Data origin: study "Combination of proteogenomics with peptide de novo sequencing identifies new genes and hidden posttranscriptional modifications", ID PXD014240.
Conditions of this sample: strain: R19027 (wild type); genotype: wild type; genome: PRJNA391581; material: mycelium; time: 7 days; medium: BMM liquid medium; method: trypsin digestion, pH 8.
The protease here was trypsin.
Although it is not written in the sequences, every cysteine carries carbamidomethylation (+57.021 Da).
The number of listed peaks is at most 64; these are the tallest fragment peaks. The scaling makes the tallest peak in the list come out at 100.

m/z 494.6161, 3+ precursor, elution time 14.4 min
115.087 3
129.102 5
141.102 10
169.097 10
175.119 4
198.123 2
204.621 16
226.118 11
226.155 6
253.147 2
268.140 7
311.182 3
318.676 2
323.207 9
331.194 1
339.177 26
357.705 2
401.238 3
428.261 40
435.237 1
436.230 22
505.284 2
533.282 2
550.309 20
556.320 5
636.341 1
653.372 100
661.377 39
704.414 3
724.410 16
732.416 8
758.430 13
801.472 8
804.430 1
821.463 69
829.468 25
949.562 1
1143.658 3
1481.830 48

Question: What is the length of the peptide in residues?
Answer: Its length is 14 residues.

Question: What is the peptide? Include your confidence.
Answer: (-17.03)-QRAPPKPAPQPGVR (99%)

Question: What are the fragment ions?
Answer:
653.37,y6
821.46,y8
1481.83,precursor
428.26,y4
661.38,b6
339.18,b3
829.47,b8
436.23,b4
724.41,y7
758.43,b7
226.12,int. PQ
169.10,int. AP
141.10,int. AP-CO
323.21,int. PPK
801.47,a8
268.14,b2
226.16,int. PK
556.32,y5
175.12,y1
1143.66,y11
311.18,a3
198.12,int. PQ-CO
505.28,a5
318.68,y6-NH3++
533.28,b5
636.34,y6-NH3
804.43,y8-NH3
949.56,y9
331.19,b6++

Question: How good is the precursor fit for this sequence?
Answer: The theoretical value, m/z 494.6160, yields a relative error of +0.1 ppm.